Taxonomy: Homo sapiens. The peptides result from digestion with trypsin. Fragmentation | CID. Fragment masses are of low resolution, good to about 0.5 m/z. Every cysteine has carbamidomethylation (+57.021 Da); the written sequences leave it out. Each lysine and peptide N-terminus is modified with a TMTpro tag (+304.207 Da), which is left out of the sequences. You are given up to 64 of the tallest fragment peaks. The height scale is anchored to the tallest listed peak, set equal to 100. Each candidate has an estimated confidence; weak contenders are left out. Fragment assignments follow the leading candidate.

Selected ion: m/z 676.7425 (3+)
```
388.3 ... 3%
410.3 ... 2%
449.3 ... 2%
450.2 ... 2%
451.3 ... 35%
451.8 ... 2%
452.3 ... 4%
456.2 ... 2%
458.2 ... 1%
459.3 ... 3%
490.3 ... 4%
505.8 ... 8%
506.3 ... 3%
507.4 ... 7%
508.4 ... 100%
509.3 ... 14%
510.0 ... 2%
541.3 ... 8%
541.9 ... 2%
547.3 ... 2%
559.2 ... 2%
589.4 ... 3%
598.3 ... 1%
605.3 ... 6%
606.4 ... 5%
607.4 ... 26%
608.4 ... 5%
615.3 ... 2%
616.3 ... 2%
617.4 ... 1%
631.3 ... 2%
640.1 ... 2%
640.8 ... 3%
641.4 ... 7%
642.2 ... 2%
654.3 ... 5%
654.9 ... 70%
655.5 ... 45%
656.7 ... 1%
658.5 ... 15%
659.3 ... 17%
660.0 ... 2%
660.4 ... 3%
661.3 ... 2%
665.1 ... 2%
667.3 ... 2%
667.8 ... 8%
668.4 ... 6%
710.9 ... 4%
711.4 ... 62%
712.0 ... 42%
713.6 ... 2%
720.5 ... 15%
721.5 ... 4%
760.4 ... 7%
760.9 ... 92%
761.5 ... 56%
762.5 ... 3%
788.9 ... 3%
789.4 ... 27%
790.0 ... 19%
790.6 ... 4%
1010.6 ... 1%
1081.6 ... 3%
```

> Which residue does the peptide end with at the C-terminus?
K, that is, lysine.

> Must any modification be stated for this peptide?
Yes, namely oxidation on M4.

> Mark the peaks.
y1 (451.3) | b6(2+) (505.8) | y2 (508.4) | y2 13C (509.3) | b7(2+) (541.3) | b8(2+) (605.3) | y3 (607.4) | y3 13C (608.4) | b9(2+) (654.9) | b10(2+) (711.4) | y4 (720.5) | y4 13C (721.5) | b11(2+) (760.9) | b12(2+) (789.4) | b7 (1081.6)

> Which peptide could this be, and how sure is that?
{"NVVM(+15.99)FVAQVLVGK": "firm"}

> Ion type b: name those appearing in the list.
b6, b7, b8, b9, b10, b11 and b12.